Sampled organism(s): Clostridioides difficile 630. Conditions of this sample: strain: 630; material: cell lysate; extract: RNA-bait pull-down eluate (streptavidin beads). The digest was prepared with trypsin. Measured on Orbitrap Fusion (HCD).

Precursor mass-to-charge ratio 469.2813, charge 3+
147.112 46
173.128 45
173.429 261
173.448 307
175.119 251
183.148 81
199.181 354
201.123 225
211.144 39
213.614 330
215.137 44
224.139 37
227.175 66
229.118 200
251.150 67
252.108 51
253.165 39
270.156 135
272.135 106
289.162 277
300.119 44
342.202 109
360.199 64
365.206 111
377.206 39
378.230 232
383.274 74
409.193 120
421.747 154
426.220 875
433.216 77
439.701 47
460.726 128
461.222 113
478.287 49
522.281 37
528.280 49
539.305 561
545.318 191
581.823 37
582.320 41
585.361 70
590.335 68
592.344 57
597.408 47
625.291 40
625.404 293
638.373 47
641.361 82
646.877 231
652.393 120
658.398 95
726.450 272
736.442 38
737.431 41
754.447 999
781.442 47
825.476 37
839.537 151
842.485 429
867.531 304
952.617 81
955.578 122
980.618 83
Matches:
1) LLRLEEILHNR (confident)
Modifications: none
Elemental formula: C62H108N20O17
Calculated mass: 1404.8201 Da
Intensity explained: 62%
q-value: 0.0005
From protein: Class III stress response-related ATPase, AAA+ superfamily (clpC, Q18CA9)
Residues: 504-514
Taxon: Clostridioides difficile
Measured neutral mass: 1404.822 Da
Residues the ladder does not order: L4-E5
Assignments: 175.119 y1 | 289.162 y2 | 426.220 y3 | 213.614 y3++ | 539.305 y4 | 270.156 y4++ | 652.393 y5 | 590.335 y9++ | 646.877 y10++ | 227.175 b2 | 383.274 b3 | 625.404 b5 | 754.447 b6 | 867.531 b7 | 980.618 b8 | 272.135 y2-NH3 | 409.193 y3-NH3 | 522.281 y4-NH3 | 581.823 y9-NH3++ | 736.442 b6-H2O | 199.181 a2 | 597.408 a5 | 726.450 a6 | 839.537 a7 | 952.617 a8 | 251.150 int LH | 252.108 int HN | 528.280 int RLEE | 582.320 y9-NH3++ M+1